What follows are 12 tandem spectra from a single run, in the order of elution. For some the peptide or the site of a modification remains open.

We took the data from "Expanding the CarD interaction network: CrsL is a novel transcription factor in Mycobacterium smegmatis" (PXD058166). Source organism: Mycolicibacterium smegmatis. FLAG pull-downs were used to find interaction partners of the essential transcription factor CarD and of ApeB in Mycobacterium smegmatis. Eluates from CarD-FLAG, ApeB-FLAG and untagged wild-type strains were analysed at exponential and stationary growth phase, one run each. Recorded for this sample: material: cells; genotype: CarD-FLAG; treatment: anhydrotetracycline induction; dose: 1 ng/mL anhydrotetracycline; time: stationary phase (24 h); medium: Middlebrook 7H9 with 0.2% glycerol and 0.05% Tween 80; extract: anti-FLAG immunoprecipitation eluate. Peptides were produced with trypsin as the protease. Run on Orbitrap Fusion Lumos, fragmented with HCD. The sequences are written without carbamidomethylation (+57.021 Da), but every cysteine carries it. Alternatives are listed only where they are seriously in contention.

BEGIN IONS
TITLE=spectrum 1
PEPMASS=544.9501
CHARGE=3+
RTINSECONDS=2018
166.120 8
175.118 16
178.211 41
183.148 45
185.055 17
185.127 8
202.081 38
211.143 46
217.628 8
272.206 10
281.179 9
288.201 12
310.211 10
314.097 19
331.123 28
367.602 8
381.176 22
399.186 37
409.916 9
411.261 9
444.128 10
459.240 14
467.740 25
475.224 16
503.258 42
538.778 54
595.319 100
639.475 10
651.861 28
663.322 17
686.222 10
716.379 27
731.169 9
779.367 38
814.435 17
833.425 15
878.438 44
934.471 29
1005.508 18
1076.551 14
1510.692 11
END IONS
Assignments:
mz,ion
175.12,y1 +R
663.32,y5
833.43,y7 +GI
934.47,y8 +T
467.74,y8^2+
1005.51,y9 +A
503.26,y9^2+
1076.55,y10 +A
538.78,y10^2+
595.32,y11^2+ +L
651.86,y12^2+ +I
716.38,y13^2+ +E
202.08,b2 +SN
331.12,b3 +E
185.06,b2-NH3
314.10,b3-NH3
185.13,int. LA
Match: SNEILAATGIDKNMR (prob. 99%)
Error: -1.0 ppm; Species: Mycolicibacterium smegmatis

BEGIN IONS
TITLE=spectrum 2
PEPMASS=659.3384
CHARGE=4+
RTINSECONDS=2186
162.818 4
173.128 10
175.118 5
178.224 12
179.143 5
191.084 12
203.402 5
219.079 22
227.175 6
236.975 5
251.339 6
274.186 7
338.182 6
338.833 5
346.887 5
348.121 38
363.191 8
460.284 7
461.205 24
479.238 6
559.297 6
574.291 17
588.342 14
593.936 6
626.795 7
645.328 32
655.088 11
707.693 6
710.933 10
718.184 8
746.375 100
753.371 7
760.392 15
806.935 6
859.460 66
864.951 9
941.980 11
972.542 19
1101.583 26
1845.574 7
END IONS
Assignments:
mz,ion
175.12,y1 +R
274.19,y2 +V
460.28,y4 +SV
588.34,y6 +GA
760.39,y8 +GD
859.46,y9 +V
806.94,y16^2+
753.37,b7
338.18,int. THV
Match: VGSHCVIGPDTTLTHVTVGDGASVVR (prob. 90%)
Error: +0.5 ppm; Species: Mycolicibacterium smegmatis
Apparently also in the isolation window: SMELLTANGEVR (2+), giving b2 219.08, b3 348.12, b4 461.21, b5 574.29, y6 645.33, b7 746.38, y9 972.54, y10 1101.58

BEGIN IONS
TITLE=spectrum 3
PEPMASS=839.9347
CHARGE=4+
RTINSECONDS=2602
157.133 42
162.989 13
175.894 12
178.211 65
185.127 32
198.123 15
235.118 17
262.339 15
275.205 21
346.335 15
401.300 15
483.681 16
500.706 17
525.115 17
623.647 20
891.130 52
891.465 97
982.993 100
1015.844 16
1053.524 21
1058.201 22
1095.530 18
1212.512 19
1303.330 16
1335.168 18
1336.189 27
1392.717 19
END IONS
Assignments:
mz,ion
275.21,y2 +KK
982.99,y16^2+
1336.19,y23^2+
891.13,y23^3+
1058.20,y27^3+
185.13,b2 +AI
1095.53,b10
1392.72,b13 +IAL
157.13,a2
235.12,int. PH
891.47,y23^3+ 13C
Match: AIEDEKPPTNIALPHEGLTYRFPFDTEKK (prob. 60%)

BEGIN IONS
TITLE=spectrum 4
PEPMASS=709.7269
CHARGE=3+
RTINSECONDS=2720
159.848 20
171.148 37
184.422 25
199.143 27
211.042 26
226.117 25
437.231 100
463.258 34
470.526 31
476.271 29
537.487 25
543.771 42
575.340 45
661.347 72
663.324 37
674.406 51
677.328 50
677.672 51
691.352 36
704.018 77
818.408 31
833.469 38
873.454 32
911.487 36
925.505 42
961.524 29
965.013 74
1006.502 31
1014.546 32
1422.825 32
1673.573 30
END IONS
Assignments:
mz,ion
476.27,y4
575.34,y5 +V
674.41,y6 +V
961.52,y9 +ESA
965.01,y18^2+
1014.55,y19^2+ +V
199.14,b2 +VV
925.51,b9
463.26,b9^2+
171.15,a2
Match: VVIGDRDVALQESAVVELSK (prob. 90%)
Error: +0.3 ppm; Species: Mycolicibacterium smegmatis

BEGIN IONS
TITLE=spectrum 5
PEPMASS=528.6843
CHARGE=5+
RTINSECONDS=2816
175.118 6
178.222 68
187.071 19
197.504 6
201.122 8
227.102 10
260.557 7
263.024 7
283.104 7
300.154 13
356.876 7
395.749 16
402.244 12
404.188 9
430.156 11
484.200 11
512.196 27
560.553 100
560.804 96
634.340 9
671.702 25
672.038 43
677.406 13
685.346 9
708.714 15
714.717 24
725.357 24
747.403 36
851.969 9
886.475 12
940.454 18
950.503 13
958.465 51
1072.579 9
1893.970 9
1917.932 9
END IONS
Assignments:
mz,ion
175.12,y1 +R
402.24,y3 +VQ
677.41,y5 +FK
395.75,y6^2+ +L
886.48,y14^2+
950.50,y15^2+ +Q
671.70,y16^3+ +L
714.72,y17^3+ +E
187.07,b2 +AD
300.15,b3 +I
672.04,y16^3+ 13C
Match: ADITPELQAHLRYPEDLFKVQR (prob. 90%)
Error: -0.6 ppm; Species: Mycolicibacterium smegmatis

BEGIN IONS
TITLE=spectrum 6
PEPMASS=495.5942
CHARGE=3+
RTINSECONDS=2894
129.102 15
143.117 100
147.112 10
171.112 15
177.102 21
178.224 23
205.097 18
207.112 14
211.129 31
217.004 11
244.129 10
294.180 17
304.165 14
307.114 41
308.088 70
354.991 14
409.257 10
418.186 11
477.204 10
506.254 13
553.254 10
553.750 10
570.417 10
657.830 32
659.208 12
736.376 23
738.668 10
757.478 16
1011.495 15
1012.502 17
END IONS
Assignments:
mz,ion
147.11,y1 +K
294.18,y2 +F
736.38,y6
1011.50,y8 +FQ
506.25,y8^2+
657.83,y11^2+ +GFV
171.11,b2 +GI
129.10,y1-H2O
143.12,a2
304.17,int. GFV
1012.50,y8 13C
Match: GIGFVFQHYAAFK (prob. 90%)
Error: -0.3 ppm; Species: Mycolicibacterium smegmatis

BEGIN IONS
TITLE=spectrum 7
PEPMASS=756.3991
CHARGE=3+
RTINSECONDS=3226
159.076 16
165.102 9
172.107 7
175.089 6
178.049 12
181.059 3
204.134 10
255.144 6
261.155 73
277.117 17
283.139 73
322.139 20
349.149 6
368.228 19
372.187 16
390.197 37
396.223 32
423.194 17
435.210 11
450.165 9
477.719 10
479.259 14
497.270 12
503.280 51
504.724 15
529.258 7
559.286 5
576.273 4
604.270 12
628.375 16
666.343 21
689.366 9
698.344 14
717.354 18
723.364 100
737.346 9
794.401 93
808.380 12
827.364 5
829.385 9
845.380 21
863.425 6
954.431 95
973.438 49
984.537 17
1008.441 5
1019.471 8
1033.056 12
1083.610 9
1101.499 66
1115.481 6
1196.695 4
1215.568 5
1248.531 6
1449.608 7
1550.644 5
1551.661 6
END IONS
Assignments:
mz,ion
628.38,y6
984.54,y10
1083.61,y11 +V
1196.70,y12 +L
1033.06,y20^2+
175.09,a2
Match: AMPEGFLSTHLVGGLEPGTVVR (prob. 60%)
Apparently also in the isolation window: SAYPGQITSNM[Oxidation]FCAGYLEGGK (3+), giving b2 159.08, y2 204.13, y3 261.16, b3 322.14, y4 390.20, y5 503.28, b6 604.27, y6 666.34, b7 717.35, y7 723.36, y8 794.40, y9 954.43, b10 1019.47, y10 1101.50, y11 1248.53, y13 1449.61

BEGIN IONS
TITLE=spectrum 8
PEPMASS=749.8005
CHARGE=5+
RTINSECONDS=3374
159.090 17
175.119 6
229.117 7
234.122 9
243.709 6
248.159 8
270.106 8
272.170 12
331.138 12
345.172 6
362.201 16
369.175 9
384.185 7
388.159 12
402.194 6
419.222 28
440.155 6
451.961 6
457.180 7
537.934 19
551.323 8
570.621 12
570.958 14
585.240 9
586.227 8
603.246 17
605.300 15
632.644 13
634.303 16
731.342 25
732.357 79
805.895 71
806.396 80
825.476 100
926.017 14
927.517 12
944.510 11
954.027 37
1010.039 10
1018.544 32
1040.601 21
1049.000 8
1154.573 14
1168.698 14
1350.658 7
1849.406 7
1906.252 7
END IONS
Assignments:
mz,ion
175.12,y1 +R
272.17,y2 +P
927.52,y8
1040.60,y9 +I
1168.70,y10 +K
825.48,y15^2+
954.03,y18^2+ +GAE
1018.54,y19^2+ +E
634.30,b12^2+
732.36,b14^2+ +PV
805.90,b15^2+ +F
570.62,b16^3+ +V
632.64,b18^3+ +EG
1010.04,y19-NH3^2+
234.12,a2
229.12,int. VE
270.11,int. DGP
369.18,int. PGDV
570.96,b16^3+ 13C
806.40,b15^2+ 13C
Match: NFDKDGPHVVTGPVFVEGAEPGDVLKIETLQAIPR (prob. 90%)
Error: +3.7 ppm

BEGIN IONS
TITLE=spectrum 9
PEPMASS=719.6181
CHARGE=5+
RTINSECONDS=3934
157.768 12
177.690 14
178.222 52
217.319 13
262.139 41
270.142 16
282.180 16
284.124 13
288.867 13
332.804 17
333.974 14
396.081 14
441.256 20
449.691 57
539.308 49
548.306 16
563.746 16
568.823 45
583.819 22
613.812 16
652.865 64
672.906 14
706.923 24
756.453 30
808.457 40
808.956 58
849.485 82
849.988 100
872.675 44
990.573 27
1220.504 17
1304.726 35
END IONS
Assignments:
mz,ion
568.82,y10^2+
1304.73,y12 +PA
652.87,y12^2+
808.46,y15^2+ +PTL
539.31,y15^3+
706.92,b12^2+
756.45,b13^2+ +V
849.49,b15^2+ +GE
990.57,b28^3+
270.14,int. APT
282.18,int. PIA
284.12,int. GEP
808.96,y15^2+ 13C
849.99,b15^2+ 13C
Match: NLYRPKVPIFIAVGEPIAPTLPAPELTALLHSR (prob. 60%)

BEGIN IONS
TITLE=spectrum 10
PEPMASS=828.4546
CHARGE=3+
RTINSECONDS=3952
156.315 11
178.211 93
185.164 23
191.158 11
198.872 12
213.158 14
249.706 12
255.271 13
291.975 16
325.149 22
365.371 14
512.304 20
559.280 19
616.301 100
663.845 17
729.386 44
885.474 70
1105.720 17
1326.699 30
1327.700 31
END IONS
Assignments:
mz,ion
559.28,y6
616.30,y7 +G
729.39,y8 +L
885.47,y10 +GV
1326.70,y15
663.85,y15^2+
213.16,b2 +LV
512.30,b5 +LAD
185.16,a2
1327.70,y15 13C
Match: LVLADVTVAFQPGSTVGVLGPNGSGK (prob. 90%)
Error: -0.5 ppm; Species: Mycolicibacterium smegmatis

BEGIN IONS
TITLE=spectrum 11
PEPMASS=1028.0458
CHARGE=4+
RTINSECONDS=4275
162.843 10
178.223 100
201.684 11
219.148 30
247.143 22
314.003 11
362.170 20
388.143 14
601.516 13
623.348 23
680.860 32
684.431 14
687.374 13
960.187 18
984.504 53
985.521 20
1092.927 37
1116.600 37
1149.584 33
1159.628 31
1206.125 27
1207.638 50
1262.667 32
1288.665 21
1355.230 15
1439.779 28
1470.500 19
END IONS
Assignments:
mz,ion
623.35,y11^2+
680.86,y12^2+ +D
984.50,y19^2+
1149.58,y22^2+ +DKS
1206.13,y23^2+ +I
1262.67,y24^2+ +L
1439.78,y28^2+
960.19,y28^3+
1092.93,y32^3+
1116.60,y33^3+ +A
247.14,b2 +FV
362.17,b3 +D
219.15,a2
388.14,int. DQGS
Match: FVDQGSQAGDLLGIALLIDKSPGAAPVDDSQRDTVLSALR (prob. 90%)
Error: +2.4 ppm; Species: Mycolicibacterium smegmatis

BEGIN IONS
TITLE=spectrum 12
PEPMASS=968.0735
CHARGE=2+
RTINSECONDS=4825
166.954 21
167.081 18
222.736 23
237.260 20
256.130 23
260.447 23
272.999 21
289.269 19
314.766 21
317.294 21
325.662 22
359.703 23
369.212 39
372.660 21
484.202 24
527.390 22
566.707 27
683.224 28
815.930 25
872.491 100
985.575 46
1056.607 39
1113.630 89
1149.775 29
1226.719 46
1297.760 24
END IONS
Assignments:
mz,ion
872.49,y10
985.58,y11 +L
1056.61,y12 +A
1113.63,y13 +G
1226.72,y14 +L
1297.76,y15 +A
256.13,int. PSA
369.21,int. PSAL
Match: IGVPSALALGALGGALAAVASR (prob. 90%)
Error: +0.6 ppm